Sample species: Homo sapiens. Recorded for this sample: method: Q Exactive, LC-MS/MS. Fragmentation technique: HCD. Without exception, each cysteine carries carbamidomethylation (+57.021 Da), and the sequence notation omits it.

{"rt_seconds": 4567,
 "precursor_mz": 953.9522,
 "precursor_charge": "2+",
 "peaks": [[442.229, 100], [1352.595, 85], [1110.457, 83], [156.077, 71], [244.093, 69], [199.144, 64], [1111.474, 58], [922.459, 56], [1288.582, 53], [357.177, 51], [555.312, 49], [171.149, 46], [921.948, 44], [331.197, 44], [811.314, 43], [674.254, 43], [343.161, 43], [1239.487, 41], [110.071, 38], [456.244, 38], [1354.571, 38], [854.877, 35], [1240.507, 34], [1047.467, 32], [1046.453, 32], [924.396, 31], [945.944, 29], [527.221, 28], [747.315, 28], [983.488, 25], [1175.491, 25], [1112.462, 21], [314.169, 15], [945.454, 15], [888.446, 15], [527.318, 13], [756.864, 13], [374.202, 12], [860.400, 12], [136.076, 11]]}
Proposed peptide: VVDQILEGEIHM(ox)GGQEH
Est. probability: 99%
Alternatives: nothing close
Mods: oxidation on M12
Explained intensity: 72%
Backbone bonds with an ion: 11 of 16
From protein: Aldehyde oxidase (AOX1, Q06278)
Residues: 734-750
Taxon: Homo sapiens
Explained peaks: 156.077 y1 +H | 527.221 y5 | 674.254 y6 +M(ox) | 811.314 y7 +H | 924.396 y8 +I | 1110.457 y10 +GE | 1239.487 y11 +E | 1352.595 y12 +L | 854.877 y15 2+ +DQI | 199.144 b2 +VV | 314.169 b3 +D | 442.229 b4 +Q | 555.312 b5 +I | 983.488 b9 | 747.315 y7-CH4SO | 860.400 y8-CH4SO | 1288.582 y12-CH4SO | 171.149 a2 | 527.318 a5 | 921.948 precursor-CH4SO 2+ | 244.093 internal-DQ | 343.161 internal-VDQ | 357.177 internal-DQI | 456.244 internal-VDQI | 110.071 imm(H)